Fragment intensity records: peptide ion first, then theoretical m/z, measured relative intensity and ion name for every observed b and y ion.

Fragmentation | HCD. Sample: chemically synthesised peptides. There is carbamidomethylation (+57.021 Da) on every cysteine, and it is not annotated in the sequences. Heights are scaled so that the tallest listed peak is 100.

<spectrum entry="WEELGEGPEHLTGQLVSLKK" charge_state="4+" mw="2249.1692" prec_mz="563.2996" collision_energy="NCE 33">
<x>147.113 238.166 275.208 287.700 316.129 344.242 388.292 436.782 445.172 475.324 487.306 502.959 543.848 558.256 564.981 574.392 602.676 612.377 687.476 689.817 718.328 725.425 744.320 753.936 782.357 818.457 846.968 872.556 903.510 973.604 1086.688 1378.627</x>
<h>19 2 26 9 33 4 10 1 19 100 2 7 2 4 5 61 2 14 25 2 13 11 2 52 6 8 46 10 13 13 7 1</h>
<assignment>"y1" "y4++" "y2" "y5++" "b2" "y6++" "y3" "y8++" "b3" "y4" "y9++" "y14+++" "y10++" "b4" "y16+++" "y5" "y17+++" "y11++" "y6" "b12++" "b13++" "y13++" "b6" "y14++" "b14++" "y15++" "y16++" "y8" "y17++" "y9" "y10" "b12"</assignment>
</spectrum>

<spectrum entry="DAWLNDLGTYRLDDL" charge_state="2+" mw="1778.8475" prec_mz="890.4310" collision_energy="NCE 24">
<x>132.102 187.071 247.129 362.156 373.151 475.240 486.235 600.278 631.341 653.315 704.359 709.857 715.305 767.370 794.404 797.399 824.884 828.389 885.410 895.452 952.473 986.458 1065.557 1180.584 1294.627 1305.622 1407.711 1418.706 1533.733 1593.791 1648.760</x>
<h>3 4 7 6 99 10 31 8 25 3 8 1 17 6 21 47 12 15 4 22 94 3 33 38 100 14 49 8 4 3 1</h>
<assignment>"y1" "b2" "y2" "y3" "b3" "y4" "b4" "b5" "y5" "b11++" "y12++" "b12++" "b6" "b13++" "y6" "y13++" "b14++" "b7" "b8" "y7" "y8" "b9" "y9" "y10" "y11" "b11" "y12" "b12" "b13" "y13" "b14"</assignment>
</spectrum>

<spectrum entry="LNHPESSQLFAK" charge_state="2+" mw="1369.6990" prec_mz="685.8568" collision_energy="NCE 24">
<x>147.113 218.150 228.134 365.193 365.218 447.209 478.302 503.764 572.293 577.285 591.289 612.804 629.315 693.393 780.425 893.411 909.468 1006.520 1143.579 1153.564 1224.601</x>
<h>6 9 4 74 6 1 2 8 96 2 2 2 14 2 4 4 5 100 5 6 5</h>
<assignment>"y1" "y2" "b2" "b3" "y3" "b8++" "y4" "y9++" "y10++" "b10++" "b5" "b11++" "y11++" "y6" "y7" "b8" "y8" "y9" "y10" "b10" "b11"</assignment>
</spectrum>

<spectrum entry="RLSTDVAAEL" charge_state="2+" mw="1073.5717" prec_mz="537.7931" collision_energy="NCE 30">
<x>132.102 261.145 332.182 336.687 372.206 403.219 407.725 573.299 672.367 743.405 814.442 943.484</x>
<h>26 12 4 10 32 1 11 27 48 87 100 47</h>
<assignment>"y1" "y2" "y3" "b6++" "b7++" "y4" "b8++" "b5" "b6" "b7" "b8" "b9"</assignment>
</spectrum>

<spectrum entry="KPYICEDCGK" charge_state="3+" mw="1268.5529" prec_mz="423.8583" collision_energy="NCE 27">
<x>147.113 204.134 226.155 240.100 331.670 364.165 384.636 389.218 479.192 502.302 571.236 608.234 662.333 768.265 791.376 881.349 906.403</x>
<h>8 20 39 2 2 48 18 58 70 100 1 75 18 30 2 1 1</h>
<assignment>"y1" "y2" "b2" "y4++" "b5++" "y3" "y6++" "b3" "y4" "b4" "y9++" "y5" "b5" "y6" "b6" "y7" "b7"</assignment>
</spectrum>

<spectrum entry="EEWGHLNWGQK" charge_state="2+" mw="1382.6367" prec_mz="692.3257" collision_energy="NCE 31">
<x>147.113 259.092 275.171 332.193 441.733 445.172 470.243 502.193 518.272 563.283 627.804 632.315 639.252 745.399 752.336 866.379 882.458 939.480 1052.458 1109.480 1125.559 1237.538</x>
<h>54 35 13 62 74 3 40 10 45 92 7 72 30 92 24 25 48 100 12 16 44 8</h>
<assignment>"y1" "b2" "y2" "y3" "y7++" "b3" "y8++" "b4" "y4" "y9++" "y10++" "y5" "b5" "y6" "b6" "b7" "y7" "y8" "b8" "b9" "y9" "b10"</assignment>
</spectrum>

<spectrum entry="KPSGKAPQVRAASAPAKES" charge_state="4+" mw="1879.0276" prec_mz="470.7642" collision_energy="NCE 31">
<x>106.050 157.097 226.155 235.092 266.142 285.174 363.187 370.208 426.914 434.225 437.905 450.593 461.584 482.944 498.303 504.283 506.623 523.290 531.277 543.799 552.301 569.341 584.651 596.352 607.828 639.867 656.354 666.393 675.386 691.873 723.912 759.431 784.431 827.947</x>
<h>10 8 12 12 53 8 20 22 4 14 35 20 2 6 12 2 14 4 45 10 27 10 100 6 10 29 29 10 84 12 4 43 8 12</h>
<assignment>"y1" "b3++" "b2" "y2" "y5++" "b6++" "y3" "b4" "b13+++" "y4" "y13+++" "b14+++" "y14+++" "b15+++" "b5" "y15+++" "b16+++" "y16+++" "y5" "y11++" "y17+++" "b6" "y18+++" "b12++" "y12++" "b13++" "y13++" "b7" "b14++" "y14++" "b15++" "b16++" "y16++" "y17++"</assignment>
</spectrum>

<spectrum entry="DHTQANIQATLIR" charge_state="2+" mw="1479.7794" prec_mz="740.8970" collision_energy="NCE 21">
<x>175.119 253.093 288.203 354.141 401.287 482.199 502.335 553.237 573.372 614.854 667.279 683.383 701.430 780.363 814.515 908.422 928.557 979.459 999.595 1080.507 1127.653 1193.591 1228.701 1306.675</x>
<h>19 100 5 35 9 26 11 30 15 9 12 38 26 19 13 11 32 8 36 4 42 7 72 10</h>
<assignment>"y1" "b2" "y2" "b3" "y3" "b4" "y4" "b5" "y5" "y11++" "b6" "y12++" "y6" "b7" "y7" "b8" "y8" "b9" "y9" "b10" "y10" "b11" "y11" "b12"</assignment>
</spectrum>

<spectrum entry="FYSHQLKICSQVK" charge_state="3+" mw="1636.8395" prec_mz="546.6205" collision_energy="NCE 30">
<x>147.113 246.181 311.139 367.697 431.744 461.272 488.286 509.279 552.316 589.295 620.845 621.302 663.289 664.361 696.840 734.387 745.893 776.373 862.482 904.468 975.566 1103.624</x>
<h>24 7 13 2 3 8 1 1 6 2 24 27 7 100 2 21 38 11 12 2 10 9</h>
<assignment>"y1" "y2" "b2" "y6++" "y7++" "y4" "y8++" "b8++" "y9++" "b9++" "y10++" "y5" "b5" "y11++" "b11++" "y6" "y12++" "b6" "y7" "b7" "y8" "y9"</assignment>
</spectrum>

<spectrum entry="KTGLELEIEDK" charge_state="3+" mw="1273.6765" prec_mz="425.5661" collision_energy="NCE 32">
<x>147.113 230.150 252.637 262.140 265.153 287.171 391.182 400.255 504.266 523.274 529.298 564.793 633.309 642.382 746.393 771.425</x>
<h>38 6 6 100 1 7 60 46 89 6 88 2 56 31 18 12</h>
<assignment>"y1" "b2" "y4++" "y2" "b5++" "b3" "y3" "b4" "y4" "y9++" "b5" "b10++" "y5" "b6" "y6" "b7"</assignment>
</spectrum>

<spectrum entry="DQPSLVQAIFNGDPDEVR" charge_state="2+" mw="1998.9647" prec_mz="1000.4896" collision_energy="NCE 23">
<x>175.119 244.093 274.187 341.146 403.230 428.178 541.262 615.310 640.330 730.337 768.389 787.358 839.426 878.947 901.401 942.976 952.510 1048.469 1099.578 1161.553 1213.621 1232.591 1270.643 1360.649 1385.670 1459.718 1572.802 1756.886</x>
<h>8 14 7 1 4 4 11 49 32 8 11 18 24 100 22 1 34 51 9 21 5 20 3 26 8 12 1 3</h>
<assignment>"y1" "b2" "y2" "b3" "y3" "b4" "b5" "y5" "b6" "y6" "b7" "y7" "b8" "y16++" "y8" "y17++" "b9" "y9" "b10" "y10" "b11" "y11" "b12" "y12" "b13" "y13" "y14" "y16"</assignment>
</spectrum>

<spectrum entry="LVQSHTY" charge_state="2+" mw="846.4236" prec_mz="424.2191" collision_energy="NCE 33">
<x>182.081 213.160 283.129 341.218 420.188 507.220 635.278 734.347</x>
<h>51 63 26 5 100 53 88 64</h>
<assignment>"y1" "b2" "y2" "b3" "y3" "y4" "y5" "y6"</assignment>
</spectrum>